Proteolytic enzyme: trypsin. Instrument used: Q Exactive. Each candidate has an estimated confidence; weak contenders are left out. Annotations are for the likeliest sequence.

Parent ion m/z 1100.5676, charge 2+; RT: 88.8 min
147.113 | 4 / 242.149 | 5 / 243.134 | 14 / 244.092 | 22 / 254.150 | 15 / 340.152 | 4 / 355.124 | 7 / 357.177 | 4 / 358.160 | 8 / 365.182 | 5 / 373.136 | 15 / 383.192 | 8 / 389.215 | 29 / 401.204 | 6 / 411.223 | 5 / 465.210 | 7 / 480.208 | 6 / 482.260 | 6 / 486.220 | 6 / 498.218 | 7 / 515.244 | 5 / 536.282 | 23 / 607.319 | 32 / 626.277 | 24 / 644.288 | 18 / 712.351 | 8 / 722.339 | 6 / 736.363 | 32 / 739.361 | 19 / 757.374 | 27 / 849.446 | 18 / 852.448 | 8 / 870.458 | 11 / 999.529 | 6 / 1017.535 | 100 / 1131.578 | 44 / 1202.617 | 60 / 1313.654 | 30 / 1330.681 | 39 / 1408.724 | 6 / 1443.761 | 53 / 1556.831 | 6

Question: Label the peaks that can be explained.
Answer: 147.113 = y1 +K | 389.215 = y4 +GNA | 536.282 = y5 +F | 607.319 = y6 +A | 736.363 = y7 +E | 849.446 = y8 +L | 1017.535 = y10 +PA | 1131.578 = y11 +N | 1202.617 = y12 +A | 1330.681 = y13 +Q | 1443.761 = y14 +I | 1556.831 = y15 +I | 401.204 = b4 | 644.288 = b6 +DQ | 757.374 = b7 +I | 870.458 = b8 +I | 999.529 = y10-H2O | 1313.654 = y13-NH3 | 254.150 = b3-H2O | 383.192 = b4-H2O | 498.218 = b5-H2O | 626.277 = b6-H2O | 739.361 = b7-H2O | 852.448 = b8-H2O | 242.149 = internal-QI | 243.134 = internal-LE | 244.092 = internal-DQ | 340.152 = internal-LED-H2O | 355.124 = internal-EDQ-H2O | 357.177 = internal-DQI | 358.160 = internal-LED | 373.136 = internal-EDQ | 411.223 = internal-PALE | 482.260 = internal-PALEA | 486.220 = internal-LEDQ

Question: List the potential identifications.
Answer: GTLEDQIIQANPALEAFGNAK - secure